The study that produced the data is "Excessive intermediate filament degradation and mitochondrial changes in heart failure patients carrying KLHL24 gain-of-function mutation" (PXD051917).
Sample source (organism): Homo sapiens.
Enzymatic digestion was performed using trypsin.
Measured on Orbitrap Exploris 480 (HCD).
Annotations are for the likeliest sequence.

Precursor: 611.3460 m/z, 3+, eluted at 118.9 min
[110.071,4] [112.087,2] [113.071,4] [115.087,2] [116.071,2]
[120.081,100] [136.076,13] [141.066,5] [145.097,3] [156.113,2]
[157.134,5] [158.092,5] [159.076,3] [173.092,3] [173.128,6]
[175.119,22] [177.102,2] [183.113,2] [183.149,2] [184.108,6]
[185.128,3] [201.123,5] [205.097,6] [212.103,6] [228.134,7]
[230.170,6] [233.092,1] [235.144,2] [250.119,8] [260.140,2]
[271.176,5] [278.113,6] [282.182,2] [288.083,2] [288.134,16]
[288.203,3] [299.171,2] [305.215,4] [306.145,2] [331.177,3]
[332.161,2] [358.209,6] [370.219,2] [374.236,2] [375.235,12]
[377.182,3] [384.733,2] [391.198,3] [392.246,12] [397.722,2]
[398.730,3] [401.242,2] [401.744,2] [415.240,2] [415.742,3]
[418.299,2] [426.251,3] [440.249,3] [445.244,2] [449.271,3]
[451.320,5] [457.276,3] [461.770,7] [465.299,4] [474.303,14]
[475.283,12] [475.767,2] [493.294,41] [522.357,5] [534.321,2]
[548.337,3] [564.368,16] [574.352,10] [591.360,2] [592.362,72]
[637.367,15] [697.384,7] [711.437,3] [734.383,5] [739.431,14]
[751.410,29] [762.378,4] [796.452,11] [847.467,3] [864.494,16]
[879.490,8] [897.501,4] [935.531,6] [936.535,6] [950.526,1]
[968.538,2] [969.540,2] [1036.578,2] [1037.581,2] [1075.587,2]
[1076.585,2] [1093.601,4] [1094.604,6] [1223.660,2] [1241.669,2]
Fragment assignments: 175.119 -> y1, 288.203 -> y2, 375.235 -> y3, 474.303 -> y4, 637.367 -> y5, 751.410 -> y6, 864.494 -> y7, 935.531 -> y8, 1036.578 -> y9, 1093.601 -> y10, 392.246 -> b1, 493.294 -> b2, 592.362 -> b3, 739.431 -> b4, 796.452 -> b5, 897.501 -> b6, 968.538 -> b7, 158.092 -> y1-NH3, 271.176 -> y2-NH3, 358.209 -> y3-NH3, 457.276 -> y4-NH3, 734.383 -> y6-NH3, 847.467 -> y7-NH3, 1075.587 -> y10-H2O, 475.283 -> b2-H2O, 574.352 -> b3-H2O, 879.490 -> b6-H2O, 950.526 -> b7-H2O, 465.299 -> a2, 564.368 -> a3, 711.437 -> a4, 141.066 -> int. GT-H2O, 145.097 -> int. TA-CO, 157.134 -> int. AL-CO, 159.076 -> int. GT, 173.092 -> int. TA, 173.128 -> int. TV-CO, 177.102 -> int. FG-CO, 183.113 -> int. TV-H2O, 185.128 -> int. AL, 201.123 -> int. TV, 205.097 -> int. FG, 228.134 -> int. LN, 250.119 -> int. NY-CO, 278.113 -> int. NY, 288.134 -> int. FGT-H2O, 299.171 -> int. ALN, 306.145 -> int. FGT, 377.182 -> int. NYV, 391.198 -> int. LNY, 112.087 -> imm R-NH3, 120.081 -> imm F, 136.076 -> imm Y, 305.215 -> intact tag, 936.535 -> y8 isotope, 969.540 -> b7 isotope, 1037.581 -> y9 isotope
Candidate: [+304.2071]-STVFGTALNYVSLR
Assignment confidence: 99%
Formula: C77[13C]7H135N19[15N]2O24; Precursor error: -0.1 ppm; Share of listed intensity explained: 82%; Backbone bonds with an ion: 13 of 13; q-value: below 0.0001; Source protein: Lanosterol synthase (LSS, P48449); Location: 149-162; Precursor neutral mass: 1831.016 Da; Residues whose order the peaks leave open: none